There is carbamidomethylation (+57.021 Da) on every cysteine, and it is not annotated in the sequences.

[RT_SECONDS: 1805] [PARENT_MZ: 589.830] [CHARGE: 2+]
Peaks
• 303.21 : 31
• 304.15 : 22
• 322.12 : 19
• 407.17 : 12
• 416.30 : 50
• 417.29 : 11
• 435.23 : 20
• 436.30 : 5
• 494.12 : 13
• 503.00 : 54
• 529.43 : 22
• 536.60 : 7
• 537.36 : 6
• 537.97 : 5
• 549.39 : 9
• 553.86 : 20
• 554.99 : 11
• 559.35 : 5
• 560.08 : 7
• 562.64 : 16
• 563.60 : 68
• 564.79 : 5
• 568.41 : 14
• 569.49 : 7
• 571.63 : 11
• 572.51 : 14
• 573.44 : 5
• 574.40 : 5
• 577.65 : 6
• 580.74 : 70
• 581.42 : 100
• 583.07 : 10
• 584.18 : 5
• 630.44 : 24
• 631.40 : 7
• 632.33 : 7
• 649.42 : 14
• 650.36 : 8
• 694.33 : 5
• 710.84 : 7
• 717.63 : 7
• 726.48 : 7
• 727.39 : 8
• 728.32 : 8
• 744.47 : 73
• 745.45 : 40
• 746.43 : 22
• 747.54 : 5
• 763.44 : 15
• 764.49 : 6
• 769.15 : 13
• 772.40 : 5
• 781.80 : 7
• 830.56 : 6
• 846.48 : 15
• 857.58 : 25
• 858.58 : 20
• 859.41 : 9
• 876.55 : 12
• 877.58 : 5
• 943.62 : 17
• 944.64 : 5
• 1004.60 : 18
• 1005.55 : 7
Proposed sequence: SSFINTLIQR, probability 99%
Modified residues: none; Formula: C52H87N15O16; Explained intensity: 48%; Cleavages seen: 7 of 9; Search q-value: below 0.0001; From protein: Probable GTP-binding protein EngB (engB, A0AAC9QU64); Position in protein: 37-46; Observed mass: 1177.645 Da; Order not shown by the fragments: Q9-R10
Assigned peaks: 303.21: y2, 416.30: y3, 529.43: y4, 630.44: y5, 744.47: y6, 857.58: y7, 503.00: y8²⁺, 322.12: b3, 435.23: b4, 549.39: b5, 763.44: b7, 876.55: b8, 726.48: y6-H2O, 407.17: a4, 1004.60: y8 or b9, 580.74: p-H2O²⁺, 436.30: b4 iso1, 631.40: y5 iso1, 745.45: y6 iso1, 764.49: b7 iso1, 877.58: b8 iso1

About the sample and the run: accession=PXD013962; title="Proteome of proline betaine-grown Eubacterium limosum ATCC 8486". Species: Eubacterium limosum. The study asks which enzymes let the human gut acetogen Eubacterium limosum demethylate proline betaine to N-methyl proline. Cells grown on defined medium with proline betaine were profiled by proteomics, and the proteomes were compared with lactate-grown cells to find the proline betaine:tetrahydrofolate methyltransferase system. The digestion used trypsin. MS used: Orbitrap Fusion. Fragment masses are of low resolution, good to about 0.5 m/z.